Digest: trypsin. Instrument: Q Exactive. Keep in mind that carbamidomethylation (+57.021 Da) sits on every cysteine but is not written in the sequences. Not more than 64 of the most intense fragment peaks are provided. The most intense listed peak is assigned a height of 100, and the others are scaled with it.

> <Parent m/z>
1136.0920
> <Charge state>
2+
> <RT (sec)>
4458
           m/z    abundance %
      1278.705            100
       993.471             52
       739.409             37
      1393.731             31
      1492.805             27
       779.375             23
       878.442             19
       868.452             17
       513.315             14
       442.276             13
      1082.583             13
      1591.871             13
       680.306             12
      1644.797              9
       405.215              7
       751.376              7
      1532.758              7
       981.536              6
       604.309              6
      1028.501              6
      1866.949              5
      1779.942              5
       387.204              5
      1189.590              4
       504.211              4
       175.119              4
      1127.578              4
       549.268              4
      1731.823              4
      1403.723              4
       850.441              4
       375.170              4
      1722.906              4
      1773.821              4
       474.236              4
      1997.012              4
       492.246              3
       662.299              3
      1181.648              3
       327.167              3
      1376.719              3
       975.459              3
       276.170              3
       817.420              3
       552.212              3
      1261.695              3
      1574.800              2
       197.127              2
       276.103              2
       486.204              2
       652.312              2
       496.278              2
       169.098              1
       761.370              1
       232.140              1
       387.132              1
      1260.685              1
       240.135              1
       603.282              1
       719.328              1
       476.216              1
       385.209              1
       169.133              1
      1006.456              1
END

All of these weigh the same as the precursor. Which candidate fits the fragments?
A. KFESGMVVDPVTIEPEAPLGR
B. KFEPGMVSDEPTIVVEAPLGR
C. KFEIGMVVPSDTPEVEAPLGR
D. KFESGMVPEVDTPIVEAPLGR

Answer: A

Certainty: near certain
Peak assignments: internal AP at 169.098, internal PV-CO at 169.133, y1 at 175.119, internal PV at 197.127, y2 at 232.140, internal SGM at 276.103, b2 at 276.170, internal SGMV at 375.170, b3-H2O at 387.204, b3 at 405.215, y4 at 442.276, b4-H2O at 474.236, b4 at 492.246, y5 at 513.315, b5 at 549.268, a6 at 652.312, b6-H2O at 662.299, b6 at 680.306, y7 at 739.409, a7 at 751.376, b7-H2O at 761.370, b7 at 779.375, y8-H2O at 850.441, y8 at 868.452, b8 at 878.442, b9-H2O at 975.459, y9 at 981.536, b9 at 993.471, y10 at 1082.583, p-NH3^2 at 1127.578, y11 at 1181.648, b11 at 1189.590, y12-H2O at 1260.685, y12 at 1278.705, y13 at 1393.731, b13 at 1403.723, y14 at 1492.805, b14 at 1532.758, y15 at 1591.871, y16 at 1722.906, y17 at 1779.942, y18 at 1866.949